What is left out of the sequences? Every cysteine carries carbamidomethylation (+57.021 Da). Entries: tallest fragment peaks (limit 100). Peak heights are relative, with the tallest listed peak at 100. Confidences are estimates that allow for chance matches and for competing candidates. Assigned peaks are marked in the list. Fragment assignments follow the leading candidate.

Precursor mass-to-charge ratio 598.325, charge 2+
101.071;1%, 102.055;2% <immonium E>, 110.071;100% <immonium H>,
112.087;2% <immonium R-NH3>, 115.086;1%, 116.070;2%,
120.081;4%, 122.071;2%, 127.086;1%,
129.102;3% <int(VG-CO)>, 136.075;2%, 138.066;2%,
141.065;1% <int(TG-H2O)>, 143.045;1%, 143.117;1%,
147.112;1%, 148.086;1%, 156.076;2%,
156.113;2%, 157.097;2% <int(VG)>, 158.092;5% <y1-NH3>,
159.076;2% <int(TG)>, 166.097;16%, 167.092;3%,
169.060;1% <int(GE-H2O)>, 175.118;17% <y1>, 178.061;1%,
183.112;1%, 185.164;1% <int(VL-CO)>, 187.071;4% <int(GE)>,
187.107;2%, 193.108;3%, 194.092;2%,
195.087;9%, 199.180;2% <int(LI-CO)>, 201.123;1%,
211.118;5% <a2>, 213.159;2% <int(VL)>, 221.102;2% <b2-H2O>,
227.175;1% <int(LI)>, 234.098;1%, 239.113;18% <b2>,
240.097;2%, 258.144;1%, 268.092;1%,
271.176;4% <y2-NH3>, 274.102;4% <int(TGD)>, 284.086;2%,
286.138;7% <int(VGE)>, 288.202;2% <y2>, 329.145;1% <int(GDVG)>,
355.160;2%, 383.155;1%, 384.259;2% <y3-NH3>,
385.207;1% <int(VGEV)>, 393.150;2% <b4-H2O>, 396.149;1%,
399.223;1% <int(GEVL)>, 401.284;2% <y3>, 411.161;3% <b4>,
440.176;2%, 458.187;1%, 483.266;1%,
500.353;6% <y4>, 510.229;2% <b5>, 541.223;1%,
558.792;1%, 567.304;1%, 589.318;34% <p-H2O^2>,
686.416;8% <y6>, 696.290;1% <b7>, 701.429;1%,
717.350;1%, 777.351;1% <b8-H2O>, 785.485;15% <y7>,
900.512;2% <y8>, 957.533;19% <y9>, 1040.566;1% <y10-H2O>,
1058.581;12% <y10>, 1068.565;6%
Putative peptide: HTGDVGEVLIR, confident
PTMs: none | Formula: C51H86N16O17 | Monoisotopic mass: 1194.6357 Da | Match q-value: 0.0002 | Species: Brugia malayi | Observed mass: 1194.635 Da

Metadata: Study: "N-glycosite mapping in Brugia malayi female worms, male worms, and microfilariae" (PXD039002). The sample was sourced from Brugia malayi. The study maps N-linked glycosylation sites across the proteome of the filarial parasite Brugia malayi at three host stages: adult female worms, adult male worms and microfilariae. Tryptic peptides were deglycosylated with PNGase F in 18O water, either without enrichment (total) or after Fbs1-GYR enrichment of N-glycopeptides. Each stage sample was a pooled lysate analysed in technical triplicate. The sample: material: microfilariae; time: microfilariae; treatment: PNGase F deglycosylation in 18O water; extract: total tryptic peptides (no enrichment). The peptides come from proteins digested with trypsin. The instrument in this experiment was Q Exactive; ions were fragmented by HCD.